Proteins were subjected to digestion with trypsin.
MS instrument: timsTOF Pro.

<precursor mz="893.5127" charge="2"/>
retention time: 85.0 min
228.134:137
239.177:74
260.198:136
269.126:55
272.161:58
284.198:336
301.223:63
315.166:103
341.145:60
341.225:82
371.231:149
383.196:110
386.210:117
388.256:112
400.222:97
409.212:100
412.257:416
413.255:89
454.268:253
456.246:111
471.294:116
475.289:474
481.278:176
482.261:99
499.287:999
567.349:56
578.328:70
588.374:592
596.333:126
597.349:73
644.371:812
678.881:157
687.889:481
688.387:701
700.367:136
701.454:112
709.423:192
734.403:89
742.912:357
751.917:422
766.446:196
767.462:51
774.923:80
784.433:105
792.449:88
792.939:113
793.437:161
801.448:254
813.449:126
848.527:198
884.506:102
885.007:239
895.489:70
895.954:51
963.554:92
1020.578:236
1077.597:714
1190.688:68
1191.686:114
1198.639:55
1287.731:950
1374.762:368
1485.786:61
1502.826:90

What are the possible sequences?
1. AIVQSPLGGDFILSQLK, probability 99%

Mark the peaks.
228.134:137 internal-VQ
239.177:74 unknown
260.198:136 y2+
269.126:55 unknown
272.161:58 unknown
284.198:336 b3+
301.223:63 unknown
315.166:103 internal-VQS
341.145:60 unknown
341.225:82 unknown
371.231:149 y3-NH3+
383.196:110 unknown
386.210:117 unknown
388.256:112 y3+
400.222:97 unknown
409.212:100 unknown
412.257:416 b4+
413.255:89 unknown
454.268:253 unknown
456.246:111 unknown
471.294:116 a5+
475.289:474 y4+
481.278:176 b5-H2O+
482.261:99 b5-NH3+
499.287:999 b5+
567.349:56 unknown
578.328:70 b6-H2O+
588.374:592 y5+
596.333:126 unknown
597.349:73 unknown
644.371:812 y12++
678.881:157 y13-H2O++
687.889:481 y13++
688.387:701 y13++ iso1
700.367:136 unknown
701.454:112 y6+
709.423:192 b7+
734.403:89 unknown
742.912:357 y14-H2O++
751.917:422 y14++
766.446:196 b8+
767.462:51 unknown
774.923:80 unknown
784.433:105 unknown
792.449:88 y15-H2O++
792.939:113 y15-NH3++
793.437:161 y15-NH3++ iso1
801.448:254 y15++
813.449:126 unknown
848.527:198 y7+
884.506:102 parent-H2O++
885.007:239 parent-NH3++
895.489:70 unknown
895.954:51 unknown
963.554:92 y8+
1020.578:236 y9+
1077.597:714 y10+
1190.688:68 y11+
1191.686:114 unknown
1198.639:55 b12+
1287.731:950 y12+
1374.762:368 y13+
1485.786:61 y14-NH3+
1502.826:90 y14+

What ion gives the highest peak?
The signal at m/z 499.287 corresponds to b5+, namely the first 5 residues (AIVQS), charge 1+.

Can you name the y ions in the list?
y2, y3, y4, y5, y6, y7, y8, y9, y10, y11, y12, y13, y14 and y15.

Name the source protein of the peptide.
Uncharacterized protein (EDS130_LOCUS9318, A0A813Z097, Adineta ricciae), residues 193 to 209 (other genes whose proteins hold it: 4).

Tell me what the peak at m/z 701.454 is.
You are looking at y6+ at m/z 701.454, which corresponds to the last 6 residues (ILSQLK), charge 1+.